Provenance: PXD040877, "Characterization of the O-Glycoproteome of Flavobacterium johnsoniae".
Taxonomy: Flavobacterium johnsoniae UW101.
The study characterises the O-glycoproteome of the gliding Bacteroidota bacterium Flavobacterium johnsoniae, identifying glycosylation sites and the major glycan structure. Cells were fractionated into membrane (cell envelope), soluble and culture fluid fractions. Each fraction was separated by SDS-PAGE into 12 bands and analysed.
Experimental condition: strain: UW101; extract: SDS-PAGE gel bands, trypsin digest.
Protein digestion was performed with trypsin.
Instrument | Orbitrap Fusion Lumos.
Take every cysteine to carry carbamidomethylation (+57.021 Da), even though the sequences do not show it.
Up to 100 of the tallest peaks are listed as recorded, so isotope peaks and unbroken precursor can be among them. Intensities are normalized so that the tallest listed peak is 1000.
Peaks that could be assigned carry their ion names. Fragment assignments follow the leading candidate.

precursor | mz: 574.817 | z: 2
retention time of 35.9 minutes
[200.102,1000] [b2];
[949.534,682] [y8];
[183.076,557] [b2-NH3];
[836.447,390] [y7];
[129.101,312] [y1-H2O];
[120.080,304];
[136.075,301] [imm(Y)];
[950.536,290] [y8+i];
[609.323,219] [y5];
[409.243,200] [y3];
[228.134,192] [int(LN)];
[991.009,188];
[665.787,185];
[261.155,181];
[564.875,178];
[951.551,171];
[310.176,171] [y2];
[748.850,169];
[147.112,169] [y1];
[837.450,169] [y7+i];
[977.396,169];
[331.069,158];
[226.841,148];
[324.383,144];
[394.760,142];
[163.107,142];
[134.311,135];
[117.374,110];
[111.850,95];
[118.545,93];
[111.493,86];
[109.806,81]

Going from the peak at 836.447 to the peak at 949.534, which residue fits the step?
The observed gap, 113.087, agrees with the residue mass of leucine or isoleucine (L/I), 113.084.

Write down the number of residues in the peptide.
The peptide is 10 residues long.

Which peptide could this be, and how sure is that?
* AQLNLEAVYK | almost certain, 99%

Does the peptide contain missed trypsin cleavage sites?
There are none.

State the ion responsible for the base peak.
Identity of m/z 200.102: b2 - the first 2 residues (AQ), charge 1+.